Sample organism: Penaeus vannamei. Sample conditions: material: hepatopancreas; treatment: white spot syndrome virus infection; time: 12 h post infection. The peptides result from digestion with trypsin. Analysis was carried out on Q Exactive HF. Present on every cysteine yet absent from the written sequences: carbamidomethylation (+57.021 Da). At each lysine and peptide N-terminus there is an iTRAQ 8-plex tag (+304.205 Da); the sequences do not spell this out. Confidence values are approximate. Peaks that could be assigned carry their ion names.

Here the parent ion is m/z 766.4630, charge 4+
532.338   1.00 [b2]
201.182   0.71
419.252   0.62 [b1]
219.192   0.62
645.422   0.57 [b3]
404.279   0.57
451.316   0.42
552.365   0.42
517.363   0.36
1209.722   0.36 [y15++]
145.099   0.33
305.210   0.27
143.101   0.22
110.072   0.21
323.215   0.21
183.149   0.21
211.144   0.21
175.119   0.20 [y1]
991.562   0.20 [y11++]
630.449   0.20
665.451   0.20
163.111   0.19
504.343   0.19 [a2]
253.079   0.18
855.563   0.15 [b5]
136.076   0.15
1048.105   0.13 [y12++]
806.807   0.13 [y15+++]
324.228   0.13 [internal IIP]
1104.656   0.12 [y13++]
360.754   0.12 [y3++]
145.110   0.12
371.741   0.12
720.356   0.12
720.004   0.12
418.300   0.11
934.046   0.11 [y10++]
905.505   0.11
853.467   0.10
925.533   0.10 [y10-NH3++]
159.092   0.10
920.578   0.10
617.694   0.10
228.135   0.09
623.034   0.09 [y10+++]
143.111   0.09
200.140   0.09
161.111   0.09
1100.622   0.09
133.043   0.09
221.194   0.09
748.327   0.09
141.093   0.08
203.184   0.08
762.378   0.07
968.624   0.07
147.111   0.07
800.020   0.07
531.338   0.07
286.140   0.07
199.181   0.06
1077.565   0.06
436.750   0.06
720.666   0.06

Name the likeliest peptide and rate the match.
NIIPILLDQNVKEEDKLR
Probability: 0.99

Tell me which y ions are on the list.
y1, y3, y10, y11, y12, y13 and y15.

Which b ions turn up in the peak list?
b1, b2, b3 and b5.

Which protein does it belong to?
Syntaxin-binding protein 1 (C7M84_015566, A0A3R7MTA5), residues 350 to 367.

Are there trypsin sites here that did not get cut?
Missed after K12 and K16; count 2.